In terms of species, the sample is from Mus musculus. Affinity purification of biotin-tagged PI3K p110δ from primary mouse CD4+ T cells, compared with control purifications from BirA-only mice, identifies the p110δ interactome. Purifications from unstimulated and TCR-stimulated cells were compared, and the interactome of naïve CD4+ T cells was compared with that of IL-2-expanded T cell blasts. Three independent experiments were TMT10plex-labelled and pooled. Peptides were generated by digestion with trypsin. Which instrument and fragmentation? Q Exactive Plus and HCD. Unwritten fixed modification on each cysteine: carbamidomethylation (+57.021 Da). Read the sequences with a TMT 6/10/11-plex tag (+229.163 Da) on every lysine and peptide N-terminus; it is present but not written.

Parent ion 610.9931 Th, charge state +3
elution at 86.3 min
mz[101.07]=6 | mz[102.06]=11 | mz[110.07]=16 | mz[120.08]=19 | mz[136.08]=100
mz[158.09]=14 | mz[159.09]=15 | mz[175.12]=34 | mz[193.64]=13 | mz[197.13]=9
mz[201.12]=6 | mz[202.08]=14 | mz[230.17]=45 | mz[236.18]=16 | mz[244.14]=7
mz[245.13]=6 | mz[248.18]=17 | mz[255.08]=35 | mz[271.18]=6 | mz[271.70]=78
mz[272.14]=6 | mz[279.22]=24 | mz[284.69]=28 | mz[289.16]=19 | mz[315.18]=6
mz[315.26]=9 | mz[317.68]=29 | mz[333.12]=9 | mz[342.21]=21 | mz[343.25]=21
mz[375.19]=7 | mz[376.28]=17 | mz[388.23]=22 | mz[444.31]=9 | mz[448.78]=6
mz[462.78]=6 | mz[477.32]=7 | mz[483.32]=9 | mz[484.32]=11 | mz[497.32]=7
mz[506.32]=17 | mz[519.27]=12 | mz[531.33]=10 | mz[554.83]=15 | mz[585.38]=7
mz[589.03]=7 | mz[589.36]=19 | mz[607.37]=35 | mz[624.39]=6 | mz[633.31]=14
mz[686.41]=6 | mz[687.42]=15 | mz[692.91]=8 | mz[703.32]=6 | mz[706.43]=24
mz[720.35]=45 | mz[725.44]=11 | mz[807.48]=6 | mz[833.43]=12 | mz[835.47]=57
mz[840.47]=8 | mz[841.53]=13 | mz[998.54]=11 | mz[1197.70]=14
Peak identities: no ion series assigned
Proposed peptides: unassigned